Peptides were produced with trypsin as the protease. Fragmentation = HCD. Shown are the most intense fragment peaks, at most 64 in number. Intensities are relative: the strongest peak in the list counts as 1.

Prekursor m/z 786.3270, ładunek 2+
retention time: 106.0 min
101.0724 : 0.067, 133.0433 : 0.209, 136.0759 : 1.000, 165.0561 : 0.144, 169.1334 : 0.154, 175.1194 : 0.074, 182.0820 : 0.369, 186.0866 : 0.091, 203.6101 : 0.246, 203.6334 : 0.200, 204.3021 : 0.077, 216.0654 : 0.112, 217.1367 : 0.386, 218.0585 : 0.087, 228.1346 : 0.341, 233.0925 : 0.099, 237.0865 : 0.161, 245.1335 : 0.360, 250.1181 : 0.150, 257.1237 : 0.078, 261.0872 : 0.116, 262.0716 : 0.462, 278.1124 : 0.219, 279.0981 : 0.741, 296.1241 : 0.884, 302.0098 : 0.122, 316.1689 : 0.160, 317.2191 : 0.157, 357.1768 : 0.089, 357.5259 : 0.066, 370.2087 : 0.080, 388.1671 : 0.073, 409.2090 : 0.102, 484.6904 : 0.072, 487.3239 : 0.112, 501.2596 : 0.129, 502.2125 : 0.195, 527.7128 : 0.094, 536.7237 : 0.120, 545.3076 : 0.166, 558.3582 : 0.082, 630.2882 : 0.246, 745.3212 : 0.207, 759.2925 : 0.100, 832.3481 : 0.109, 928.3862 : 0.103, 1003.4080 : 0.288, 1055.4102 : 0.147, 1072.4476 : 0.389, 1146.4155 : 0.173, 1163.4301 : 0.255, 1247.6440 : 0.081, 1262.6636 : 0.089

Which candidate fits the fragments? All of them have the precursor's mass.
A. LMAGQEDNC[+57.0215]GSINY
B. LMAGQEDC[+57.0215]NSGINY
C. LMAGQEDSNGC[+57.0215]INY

Answer: C
Matched b and y ions stand at 8 for A, 8 for B and 10 for C.

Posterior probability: 99%
Annotated peaks: 182.0820 -> y1, 296.1241 -> y2, 409.2090 -> y3, 245.1335 -> b2, 316.1689 -> b3, 630.2882 -> b6, 745.3212 -> b7, 832.3481 -> b8, 1003.4080 -> b10, 1163.4301 -> b11, 278.1124 -> y2-H2O, 279.0981 -> y2-NH3, 928.3862 -> b9-H2O, 1146.4155 -> b11-NH3, 217.1367 -> a2, 186.0866 -> internal-GQ, 218.0585 -> internal-GC[+57.0215], 228.1346 -> internal-IN, 257.1237 -> internal-AGQ, 388.1671 -> internal-C[+57.0215]IN, 101.0724 -> imm Q, 133.0433 -> imm C(cam), 136.0759 -> imm Y